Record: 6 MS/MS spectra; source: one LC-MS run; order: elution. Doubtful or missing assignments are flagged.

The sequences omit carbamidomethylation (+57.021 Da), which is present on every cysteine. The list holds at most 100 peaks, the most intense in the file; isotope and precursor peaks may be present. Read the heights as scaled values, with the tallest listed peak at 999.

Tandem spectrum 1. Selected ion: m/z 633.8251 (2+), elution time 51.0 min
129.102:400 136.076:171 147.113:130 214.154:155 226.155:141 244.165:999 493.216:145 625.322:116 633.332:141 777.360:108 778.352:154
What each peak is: 147.11 [y1]; 226.16 [b2]; 129.10 [y1-H2O]
Likeliest peptide: KPDDGFFELAK, probability 60%; or none of these, probability 40%

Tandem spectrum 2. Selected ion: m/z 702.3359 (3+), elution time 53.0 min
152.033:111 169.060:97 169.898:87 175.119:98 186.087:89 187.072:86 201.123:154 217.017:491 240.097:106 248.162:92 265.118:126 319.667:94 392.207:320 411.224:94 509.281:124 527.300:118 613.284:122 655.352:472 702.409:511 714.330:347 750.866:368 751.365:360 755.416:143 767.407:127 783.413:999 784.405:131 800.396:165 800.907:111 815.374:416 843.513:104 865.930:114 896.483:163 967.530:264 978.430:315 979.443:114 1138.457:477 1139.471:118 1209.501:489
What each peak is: no assignments
Likeliest peptide: no confident match

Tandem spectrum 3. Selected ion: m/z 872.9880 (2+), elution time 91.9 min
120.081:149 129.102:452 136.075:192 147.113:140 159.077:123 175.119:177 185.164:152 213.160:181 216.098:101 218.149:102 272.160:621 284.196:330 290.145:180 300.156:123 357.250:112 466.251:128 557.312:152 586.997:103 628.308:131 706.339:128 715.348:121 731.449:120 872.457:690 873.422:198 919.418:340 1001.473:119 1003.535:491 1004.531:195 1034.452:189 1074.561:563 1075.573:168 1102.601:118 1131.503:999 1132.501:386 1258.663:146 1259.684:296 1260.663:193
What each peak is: no assignments
Likeliest peptide: unknown

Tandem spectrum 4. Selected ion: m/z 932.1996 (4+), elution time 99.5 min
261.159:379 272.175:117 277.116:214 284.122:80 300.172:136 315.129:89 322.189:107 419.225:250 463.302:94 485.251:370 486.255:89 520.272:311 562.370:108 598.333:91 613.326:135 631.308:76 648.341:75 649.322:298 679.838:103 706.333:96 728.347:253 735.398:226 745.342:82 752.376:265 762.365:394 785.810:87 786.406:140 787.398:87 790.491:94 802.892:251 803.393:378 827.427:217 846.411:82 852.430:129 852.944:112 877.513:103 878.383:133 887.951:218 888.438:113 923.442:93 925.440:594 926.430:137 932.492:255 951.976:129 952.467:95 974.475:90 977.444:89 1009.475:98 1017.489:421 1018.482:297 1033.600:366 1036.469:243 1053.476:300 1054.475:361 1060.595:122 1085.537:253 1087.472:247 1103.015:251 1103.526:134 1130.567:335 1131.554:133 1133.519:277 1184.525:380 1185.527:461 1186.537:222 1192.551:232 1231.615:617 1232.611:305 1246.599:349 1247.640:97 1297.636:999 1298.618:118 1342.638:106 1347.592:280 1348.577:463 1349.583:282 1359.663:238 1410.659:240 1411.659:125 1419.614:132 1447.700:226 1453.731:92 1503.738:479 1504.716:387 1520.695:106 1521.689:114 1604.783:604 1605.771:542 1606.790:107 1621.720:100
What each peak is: no assignments
Likeliest peptide: no reliable match

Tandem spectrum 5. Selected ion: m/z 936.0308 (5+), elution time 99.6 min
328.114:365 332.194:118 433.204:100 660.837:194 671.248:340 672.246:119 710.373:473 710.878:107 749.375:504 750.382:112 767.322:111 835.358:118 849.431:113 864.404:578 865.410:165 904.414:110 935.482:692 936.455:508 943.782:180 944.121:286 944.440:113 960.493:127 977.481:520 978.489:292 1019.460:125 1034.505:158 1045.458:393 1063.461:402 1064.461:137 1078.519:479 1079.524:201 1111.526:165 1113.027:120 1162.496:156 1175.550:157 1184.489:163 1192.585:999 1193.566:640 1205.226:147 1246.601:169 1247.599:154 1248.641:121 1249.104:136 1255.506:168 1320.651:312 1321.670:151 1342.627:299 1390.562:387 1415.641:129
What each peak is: no assignments
Likeliest peptide: no confident match

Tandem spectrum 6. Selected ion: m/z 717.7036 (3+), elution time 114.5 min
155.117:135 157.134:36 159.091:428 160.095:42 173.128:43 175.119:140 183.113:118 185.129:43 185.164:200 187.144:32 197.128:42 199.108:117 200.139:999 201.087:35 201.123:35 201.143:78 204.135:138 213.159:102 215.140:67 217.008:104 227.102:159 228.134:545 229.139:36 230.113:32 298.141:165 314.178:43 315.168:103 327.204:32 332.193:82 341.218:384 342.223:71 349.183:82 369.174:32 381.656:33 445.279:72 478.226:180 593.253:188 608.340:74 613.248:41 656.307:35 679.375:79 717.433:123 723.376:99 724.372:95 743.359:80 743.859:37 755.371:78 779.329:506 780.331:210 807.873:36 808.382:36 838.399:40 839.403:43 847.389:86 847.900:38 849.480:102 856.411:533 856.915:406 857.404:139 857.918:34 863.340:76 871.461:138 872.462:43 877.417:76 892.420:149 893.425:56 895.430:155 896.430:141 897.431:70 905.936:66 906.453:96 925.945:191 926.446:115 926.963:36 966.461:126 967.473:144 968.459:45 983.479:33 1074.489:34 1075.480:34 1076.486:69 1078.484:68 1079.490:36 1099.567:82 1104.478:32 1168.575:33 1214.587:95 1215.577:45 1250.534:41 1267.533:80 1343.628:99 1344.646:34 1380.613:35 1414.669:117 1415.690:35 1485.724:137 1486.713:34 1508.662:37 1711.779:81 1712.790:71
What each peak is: no assignments
Likeliest peptide: unknown

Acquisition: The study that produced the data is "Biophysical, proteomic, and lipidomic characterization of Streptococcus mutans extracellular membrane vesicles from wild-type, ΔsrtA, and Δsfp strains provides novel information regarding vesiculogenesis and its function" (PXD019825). The sample was sourced from Streptococcus mutans serotype C. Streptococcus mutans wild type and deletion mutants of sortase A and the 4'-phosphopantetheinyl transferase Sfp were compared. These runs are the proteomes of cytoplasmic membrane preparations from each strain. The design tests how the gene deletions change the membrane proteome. Proteins were subjected to digestion with trypsin. The mass spectrometer used for acquisition was Q Exactive HF.